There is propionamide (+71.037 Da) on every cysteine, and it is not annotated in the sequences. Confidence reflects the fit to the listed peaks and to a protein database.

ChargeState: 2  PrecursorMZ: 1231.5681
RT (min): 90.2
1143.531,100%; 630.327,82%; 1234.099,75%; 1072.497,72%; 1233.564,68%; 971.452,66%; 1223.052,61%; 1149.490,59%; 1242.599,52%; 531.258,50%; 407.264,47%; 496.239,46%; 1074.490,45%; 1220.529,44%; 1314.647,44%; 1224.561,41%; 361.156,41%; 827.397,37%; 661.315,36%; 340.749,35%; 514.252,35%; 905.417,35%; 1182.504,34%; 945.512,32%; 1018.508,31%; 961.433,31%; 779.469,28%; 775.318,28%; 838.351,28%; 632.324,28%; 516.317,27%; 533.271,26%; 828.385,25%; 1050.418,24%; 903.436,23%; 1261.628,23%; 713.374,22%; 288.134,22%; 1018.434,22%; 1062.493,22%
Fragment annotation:
407.264  y3
827.397  y6
971.452  y8
1072.497  y9
1143.531  y10
1242.599  y11
361.156  b3
531.258  b5
630.327  b6
961.433  b9
1018.434  b10
1149.490  b11
1220.529  b12
713.374  b7-H2O
828.385  b8-H2O
1223.052  prec-NH3++
Putative peptide: VSCLGVTDDGMAVATGSW(+31.99)DSFLK (80%) / other (20%)
Measured neutral mass: 2461.122 Da

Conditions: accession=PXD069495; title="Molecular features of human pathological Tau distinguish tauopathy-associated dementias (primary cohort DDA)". Sample origin: Homo sapiens. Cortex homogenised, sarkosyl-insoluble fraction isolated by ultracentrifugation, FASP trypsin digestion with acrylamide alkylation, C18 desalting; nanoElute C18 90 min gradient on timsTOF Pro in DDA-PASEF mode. Conditions of this sample: material: cerebral cortex; clinical group: Alzheimer disease; extract: sarkosyl-insoluble fraction. Proteins were cut into peptides with trypsin. The instrument was timsTOF Pro.